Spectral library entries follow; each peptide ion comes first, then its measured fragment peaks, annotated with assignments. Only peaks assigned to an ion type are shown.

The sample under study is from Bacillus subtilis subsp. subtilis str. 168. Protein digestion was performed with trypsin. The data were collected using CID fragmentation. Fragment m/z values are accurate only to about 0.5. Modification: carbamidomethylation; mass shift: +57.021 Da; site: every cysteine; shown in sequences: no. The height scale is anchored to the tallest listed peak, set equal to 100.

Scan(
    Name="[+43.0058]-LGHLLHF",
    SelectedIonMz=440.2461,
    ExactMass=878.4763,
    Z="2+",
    peaks=[(303.2,18.7,"y2+"),(333.8,56.3,"y5++"),(351.2,9.9,"b3+"),(357.8,100.0,"b6++"),(362.4,51.4,"y6++"),(416.3,12.6,"y3+"),(431.3,52.2,"precursor-H2O++"),(464.3,22.2,"b4+"),(529.4,24.9,"y4+"),(530.4,9.7,"y4+ isotope"),(577.4,33.6,"b5+"),(578.5,7.8,"b5+ isotope"),(714.6,14.3,"b6+"),(715.5,6.8,"b6+ isotope"),(723.5,33.3,"y6+"),(724.5,10.6,"y6+ isotope")]
)
Match probability: 0.90